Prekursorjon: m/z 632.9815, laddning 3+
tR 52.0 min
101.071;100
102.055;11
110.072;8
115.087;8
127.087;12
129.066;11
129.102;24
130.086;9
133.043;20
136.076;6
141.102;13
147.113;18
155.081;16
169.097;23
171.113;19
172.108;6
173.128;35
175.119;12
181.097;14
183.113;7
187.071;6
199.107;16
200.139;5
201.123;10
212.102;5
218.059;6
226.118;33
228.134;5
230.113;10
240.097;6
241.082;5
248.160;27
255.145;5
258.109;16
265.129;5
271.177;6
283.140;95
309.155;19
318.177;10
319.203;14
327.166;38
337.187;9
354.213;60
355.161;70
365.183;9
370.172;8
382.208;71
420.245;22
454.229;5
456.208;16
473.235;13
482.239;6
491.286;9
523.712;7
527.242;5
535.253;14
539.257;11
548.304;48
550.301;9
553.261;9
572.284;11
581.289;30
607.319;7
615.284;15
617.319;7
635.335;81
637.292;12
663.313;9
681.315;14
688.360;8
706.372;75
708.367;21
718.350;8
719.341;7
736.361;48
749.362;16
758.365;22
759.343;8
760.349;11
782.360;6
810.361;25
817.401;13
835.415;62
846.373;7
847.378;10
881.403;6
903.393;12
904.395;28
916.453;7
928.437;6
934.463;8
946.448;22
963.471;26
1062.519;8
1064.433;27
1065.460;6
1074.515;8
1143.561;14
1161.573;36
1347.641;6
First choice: GPQVPAGEPTQEASGATATK (99%)
Calculated mass: 1895.9225 Da | Intensity explained: 78% | Backbone bonds with an ion: 15 of 19 | Protein: ATP-binding cassette sub-family D member 1 (Abcd1, P48410) | Taxon: Mus musculus | Neutral mass: 1895.923 Da | Order not fixed by the main ion series: G1-P2, P5-A6, P9-T10, T17-A18
What each peak is: 101.071: imm. Q, 102.055: imm. E, 127.087: a2, 129.066: int AG, 129.102: y1-H2O, 130.086: y1-NH3, 141.102: int PA-CO, 147.113: y1, 155.081: b2, 169.097: int PA, 171.113: int PT-CO, 181.097: int PT-H2O, 187.071: int GE, 199.107: int PT, 200.139: int QV-CO, 212.102: int TQ-H2O, 226.118: int PQ, 228.134: int QV, 230.113: int TQ, 240.097: int QE-H2O, 248.160: y2, 255.145: a3, 258.109: int QE, 265.129: b3-H2O, 283.140: b3, 309.155: int PTQ-H2O, 327.166: int PTQ, 354.213: a4, 355.161: int PAGE, 365.183: b4-NH3, 382.208: b4, 420.245: y4, 456.208: int EPTQ, 473.235: y10-H2O++, 482.239: y10++, 491.286: y5, 527.242: int PTQEA, 548.304: y6, 550.301: b6, 553.261: int PAGEPT, 572.284: y12-H2O++, 581.289: y12++, 607.319: b7, 617.319: y7-H2O, 635.335: y7, 688.360: y8-H2O, 706.372: y8, 708.367: a8, 718.350: b8-H2O, 719.341: b8-NH3, 736.361: b8, 749.362: y16-H2O++, 758.365: y16++, 817.401: y9-H2O, 835.415: y9, 916.453: b10-H2O, 934.463: b10, 946.448: y10-NH3, 963.471: y10, 1062.519: b11, 1143.561: y12-H2O, 1161.573: y12, 1347.641: y14

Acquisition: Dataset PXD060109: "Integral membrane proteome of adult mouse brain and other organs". Organism: Mus musculus. Recorded for this sample: genotype: wild type; material: intestine; extract: integral membrane fraction (carbonate-extracted); time: adult. Proteins were subjected to digestion with trypsin.